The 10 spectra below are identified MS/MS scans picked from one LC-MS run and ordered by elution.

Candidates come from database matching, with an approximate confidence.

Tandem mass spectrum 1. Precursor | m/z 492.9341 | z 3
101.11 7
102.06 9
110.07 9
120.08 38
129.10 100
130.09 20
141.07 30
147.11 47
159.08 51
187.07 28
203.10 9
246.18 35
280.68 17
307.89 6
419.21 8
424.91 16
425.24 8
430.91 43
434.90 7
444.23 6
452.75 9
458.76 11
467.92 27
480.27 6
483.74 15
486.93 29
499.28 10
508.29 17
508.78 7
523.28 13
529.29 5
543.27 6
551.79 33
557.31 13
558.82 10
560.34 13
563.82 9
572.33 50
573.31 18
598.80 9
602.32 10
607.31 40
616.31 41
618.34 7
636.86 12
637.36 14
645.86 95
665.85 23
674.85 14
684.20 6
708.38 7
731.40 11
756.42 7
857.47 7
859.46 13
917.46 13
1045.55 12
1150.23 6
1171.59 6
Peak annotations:
147.11 → y1 +K
246.18 → y2 +V
560.34 → y5 +GKE
280.68 → y5²⁺
859.46 → y8 +PSD
508.29 → y9²⁺ +R
572.33 → y10²⁺ +K
645.86 → y11²⁺ +F
430.91 → y11³⁺
187.07 → b2 +GE
618.34 → b5 +FKR
917.46 → b8 +PSD
551.79 → b10²⁺ +GK
616.31 → b11²⁺ +E
665.85 → b12²⁺ +V
129.10 → y1-H2O
130.09 → y1-NH3
499.28 → y9-H2O²⁺
563.82 → y10-NH3²⁺
636.86 → y11-H2O²⁺
637.36 → y11-NH3²⁺
444.23 → b4-H2O
543.27 → b10-NH3²⁺
607.31 → b11-H2O²⁺
159.08 → a2
486.93 → p-H2O³⁺
101.11 → imm K
102.06 → imm E
120.08 → imm F
Call: GEFKRPSDGKEVK
P(correct): 99%
Mods: none
Intensity explained: 72%

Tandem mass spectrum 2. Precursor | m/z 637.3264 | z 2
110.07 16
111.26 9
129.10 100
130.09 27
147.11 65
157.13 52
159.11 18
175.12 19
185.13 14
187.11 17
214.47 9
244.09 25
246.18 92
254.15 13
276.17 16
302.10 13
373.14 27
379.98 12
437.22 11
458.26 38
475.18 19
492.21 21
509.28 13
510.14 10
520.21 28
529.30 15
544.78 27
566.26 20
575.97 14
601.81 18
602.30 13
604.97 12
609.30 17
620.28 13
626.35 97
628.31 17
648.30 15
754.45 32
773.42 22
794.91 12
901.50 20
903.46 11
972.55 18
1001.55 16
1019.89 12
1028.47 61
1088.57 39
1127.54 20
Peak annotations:
147.11 → y1 +K
246.18 → y2 +V
458.26 → y4 +PD
529.30 → y5 +A
626.35 → y6 +P
754.45 → y7 +K
601.81 → y11²⁺
244.09 → b3 +AGD
373.14 → b4 +E
520.21 → b5 +F
648.30 → b6 +K
1028.47 → b10
1127.54 → b11 +V
129.10 → y1-H2O
130.09 → y1-NH3
492.21 → a5
276.17 → internal-FK
302.10 → internal-GDE
Call: AGDEFKPAPDVK
P(correct): 99%
Mods: none
Intensity explained: 58%

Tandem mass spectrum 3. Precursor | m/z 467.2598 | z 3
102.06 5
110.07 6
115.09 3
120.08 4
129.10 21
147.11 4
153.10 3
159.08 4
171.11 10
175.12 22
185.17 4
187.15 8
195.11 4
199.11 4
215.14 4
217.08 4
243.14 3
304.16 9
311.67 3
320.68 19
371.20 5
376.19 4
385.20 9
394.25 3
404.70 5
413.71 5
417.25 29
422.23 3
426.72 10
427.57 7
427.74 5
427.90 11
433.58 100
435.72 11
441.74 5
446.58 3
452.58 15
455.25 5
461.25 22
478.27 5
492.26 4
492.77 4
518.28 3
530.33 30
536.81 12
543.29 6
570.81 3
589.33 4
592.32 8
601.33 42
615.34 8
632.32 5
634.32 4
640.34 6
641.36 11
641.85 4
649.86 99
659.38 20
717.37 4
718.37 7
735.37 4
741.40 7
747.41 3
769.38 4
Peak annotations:
175.12 → y1 +R
304.16 → y2 +E
417.25 → y3 +L
530.33 → y4 +I
659.38 → y5 +E
536.81 → y8²⁺ +REK
601.33 → y9²⁺ +E
649.86 → y10²⁺ +P
433.58 → y10³⁺
199.11 → b2 +TP
741.40 → b6
371.20 → b6²⁺
435.72 → b7²⁺ +E
492.26 → b8²⁺ +I
592.32 → y9-H2O²⁺
426.72 → b7-H2O²⁺
171.11 → a2
461.25 → p-H2O³⁺
215.14 → internal-EI-CO
243.14 → internal-EI
543.29 → internal-EREK
640.34 → internal-PEREK
769.38 → internal-PEREKE
102.06 → imm E
Call: TPEREKEILER
P(correct): 99%
Mods: none
Intensity explained: 67%

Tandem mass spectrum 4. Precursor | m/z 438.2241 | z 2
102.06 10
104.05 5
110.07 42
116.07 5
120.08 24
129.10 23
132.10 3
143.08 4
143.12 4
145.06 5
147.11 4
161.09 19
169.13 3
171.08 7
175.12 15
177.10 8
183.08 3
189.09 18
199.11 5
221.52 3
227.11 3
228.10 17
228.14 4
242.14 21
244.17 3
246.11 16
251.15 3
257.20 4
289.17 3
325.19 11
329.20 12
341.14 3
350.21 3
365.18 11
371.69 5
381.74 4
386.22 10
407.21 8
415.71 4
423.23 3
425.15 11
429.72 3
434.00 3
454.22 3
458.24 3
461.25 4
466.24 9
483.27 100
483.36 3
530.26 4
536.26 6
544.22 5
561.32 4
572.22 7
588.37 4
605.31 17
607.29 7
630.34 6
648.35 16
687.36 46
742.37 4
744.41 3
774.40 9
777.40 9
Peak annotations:
175.12 → y1 +R
289.17 → y2 +N
386.22 → y3 +P
483.27 → y4 +P
242.14 → y4²⁺
630.34 → y5 +F
687.36 → y6 +G
774.40 → y7 +S
189.09 → b2 +TS
246.11 → b3 +G
466.24 → y4-NH3
171.08 → b2-H2O
228.10 → b3-H2O
161.09 → a2
145.06 → internal-SG
120.08 → imm F
Call: TSGFPPNR
P(correct): 99%
Mods: none
Intensity explained: 50%

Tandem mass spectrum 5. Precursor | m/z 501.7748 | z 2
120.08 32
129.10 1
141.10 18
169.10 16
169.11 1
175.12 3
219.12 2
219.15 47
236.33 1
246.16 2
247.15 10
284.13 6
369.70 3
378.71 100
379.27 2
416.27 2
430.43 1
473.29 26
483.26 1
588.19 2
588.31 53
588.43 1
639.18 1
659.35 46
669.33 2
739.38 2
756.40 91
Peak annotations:
175.12 → y1 +R
246.16 → y2 +A
416.27 → y4 +GL
473.29 → y5 +G
588.31 → y6 +D
659.35 → y7 +A
756.40 → y8 +P
378.71 → y8²⁺
247.15 → b2 +FV
369.70 → y8-H2O²⁺
739.38 → b8-H2O
219.15 → a2
141.10 → internal-PA-CO
169.10 → internal-PA
284.13 → internal-PAD
120.08 → imm F
Call: FVPADGGLAR
P(correct): 99%
Mods: none
Intensity explained: 97%

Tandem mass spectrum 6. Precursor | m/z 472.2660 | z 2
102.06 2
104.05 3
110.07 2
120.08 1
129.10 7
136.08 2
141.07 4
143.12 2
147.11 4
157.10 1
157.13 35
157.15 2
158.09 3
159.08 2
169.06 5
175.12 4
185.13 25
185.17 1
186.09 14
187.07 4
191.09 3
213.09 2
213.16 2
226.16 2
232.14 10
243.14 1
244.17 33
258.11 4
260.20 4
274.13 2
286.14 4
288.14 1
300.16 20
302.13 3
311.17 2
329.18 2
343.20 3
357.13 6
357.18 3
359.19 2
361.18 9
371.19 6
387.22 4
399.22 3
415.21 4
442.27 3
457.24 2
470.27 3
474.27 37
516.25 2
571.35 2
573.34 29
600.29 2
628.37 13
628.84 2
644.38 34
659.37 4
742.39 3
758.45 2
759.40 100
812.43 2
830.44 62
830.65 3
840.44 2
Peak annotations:
175.12 → y1 +R
232.14 → y2 +G
361.18 → y3 +E
474.27 → y4 +L
573.34 → y5 +V
644.38 → y6 +A
759.40 → y7 +D
830.44 → y8 +A
185.13 → b2 +IA
300.16 → b3 +D
371.19 → b4 +A
470.27 → b5 +V
158.09 → y1-NH3
457.24 → y4-NH3
812.43 → y8-H2O
157.13 → a2
343.20 → a4
442.27 → a5
159.08 → internal-AD-CO
185.17 → internal-VL-CO
187.07 → internal-AD
213.16 → internal-VL
243.14 → internal-LE
258.11 → internal-ADA
286.14 → internal-DAV
357.18 → internal-ADAV
399.22 → internal-DAVL
102.06 → imm E
Call: IADAVLEGR
P(correct): 99%
Mods: none
Intensity explained: 73%

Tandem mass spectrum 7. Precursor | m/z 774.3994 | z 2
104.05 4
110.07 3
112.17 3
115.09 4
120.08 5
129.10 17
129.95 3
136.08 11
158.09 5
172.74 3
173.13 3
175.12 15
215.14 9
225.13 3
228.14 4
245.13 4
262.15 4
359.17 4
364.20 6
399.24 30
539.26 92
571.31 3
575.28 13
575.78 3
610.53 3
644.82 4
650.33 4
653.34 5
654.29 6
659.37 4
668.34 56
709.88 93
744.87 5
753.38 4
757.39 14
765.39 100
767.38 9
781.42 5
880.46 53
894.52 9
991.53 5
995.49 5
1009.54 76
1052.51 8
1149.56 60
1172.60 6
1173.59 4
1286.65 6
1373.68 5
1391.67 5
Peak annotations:
175.12 → y1 +R
262.15 → y2 +S
539.26 → y4 +YN
654.29 → y5 +D
767.38 → y6 +I
880.46 → y7 +I
995.49 → y8 +D
1052.51 → y9 +G
1149.56 → y10 +P
575.28 → y10²⁺
653.34 → y11²⁺ +R
709.88 → y12²⁺ +L
399.24 → b3 +ELR
668.34 → b6 +PGD
894.52 → b8 +II
1009.54 → b9 +D
1172.60 → b10 +Y
1286.65 → b11 +N
1373.68 → b12 +S
158.09 → y1-NH3
245.13 → y2-NH3
359.17 → y3-NH3
644.82 → y11-NH3²⁺
225.13 → b2-H2O
650.33 → b6-H2O
991.53 → b9-H2O
215.14 → a2
765.39 → p-H2O²⁺
136.08 → imm Y
Call: ELRPGDIIDYNSR
P(correct): 99%
Mods: none
Intensity explained: 87%

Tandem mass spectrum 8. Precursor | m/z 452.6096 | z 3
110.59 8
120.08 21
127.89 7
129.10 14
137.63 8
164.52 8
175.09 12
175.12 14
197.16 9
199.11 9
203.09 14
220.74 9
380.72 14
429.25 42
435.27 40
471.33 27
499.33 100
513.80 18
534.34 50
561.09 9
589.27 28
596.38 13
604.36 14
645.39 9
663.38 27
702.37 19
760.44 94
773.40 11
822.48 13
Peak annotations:
175.12 → y1 +R
435.27 → y3 +FL
534.34 → y4 +V
663.38 → y5 +E
760.44 → y6 +P
380.72 → y6²⁺
429.25 → y7²⁺ +P
499.33 → b5
596.38 → b6 +P
822.48 → b8 +PE
471.33 → a5
120.08 → imm F
Call: KLSGLPPEVFLR
P(correct): 99%
Mods: none
Intensity explained: 69%

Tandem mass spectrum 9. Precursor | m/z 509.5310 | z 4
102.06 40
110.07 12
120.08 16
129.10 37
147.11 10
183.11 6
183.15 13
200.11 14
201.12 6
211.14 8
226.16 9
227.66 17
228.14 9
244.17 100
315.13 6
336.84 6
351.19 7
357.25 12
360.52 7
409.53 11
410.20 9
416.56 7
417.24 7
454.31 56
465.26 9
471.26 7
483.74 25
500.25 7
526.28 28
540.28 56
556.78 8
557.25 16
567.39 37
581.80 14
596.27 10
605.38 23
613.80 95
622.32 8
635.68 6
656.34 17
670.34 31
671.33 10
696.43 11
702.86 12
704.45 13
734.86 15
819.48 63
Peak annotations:
147.11 → y1 +K
244.17 → y2 +P
357.25 → y3 +L
454.31 → y4 +P
227.66 → y4²⁺
567.39 → y5 +L
696.43 → y6 +E
228.14 → b2 +LN
471.26 → b4 +KD
483.74 → b9²⁺
540.28 → b10²⁺ +I
360.52 → b10³⁺
613.80 → b11²⁺ +M[Oxidation]
409.53 → b11³⁺
670.34 → b12²⁺ +I
734.86 → b13²⁺ +E
129.10 → y1-H2O
226.16 → y2-H2O
183.15 → internal-LP-CO
211.14 → internal-LP
102.06 → imm E
110.07 → imm H
Call: LNKDDSVHGIM[Oxidation]IELPLPK
P(correct): 99%
Mods: oxidation on M11
Intensity explained: 65%

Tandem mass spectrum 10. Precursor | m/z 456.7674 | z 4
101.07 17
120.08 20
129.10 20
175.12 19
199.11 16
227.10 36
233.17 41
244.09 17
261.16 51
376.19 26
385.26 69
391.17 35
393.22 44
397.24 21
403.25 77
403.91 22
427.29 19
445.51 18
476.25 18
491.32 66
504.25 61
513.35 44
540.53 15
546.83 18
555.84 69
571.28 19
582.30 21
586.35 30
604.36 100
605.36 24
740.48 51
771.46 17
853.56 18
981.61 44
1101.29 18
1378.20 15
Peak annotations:
175.12 → y1 +R
385.26 → y3 +PI
513.35 → y4 +K
740.48 → y6 +NI
853.56 → y7 +L
427.29 → y7²⁺
981.61 → y9 +GA
491.32 → y9²⁺
555.84 → y10²⁺ +E
604.36 → y11²⁺ +P
403.25 → y11³⁺
261.16 → b2 +IF
376.19 → b3 +D
504.25 → b4 +Q
546.83 → y10-H2O²⁺
233.17 → a2
476.25 → a4
199.11 → internal-PE-CO
227.10 → internal-PE
244.09 → internal-DQ
582.30 → internal-PEGALN
101.07 → imm Q
120.08 → imm F
Call: IFDQIPEGALNIKPIR
P(correct): 99%
Mods: none
Intensity explained: 75%

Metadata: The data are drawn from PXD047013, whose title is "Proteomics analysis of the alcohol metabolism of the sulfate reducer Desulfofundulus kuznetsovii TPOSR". In terms of species, the sample is from Desulfofundulus sp. TPOSR. The proteins had been digested by trypsin. Peptides were fragmented with HCD and the spectra were recorded on Orbitrap Exploris 480.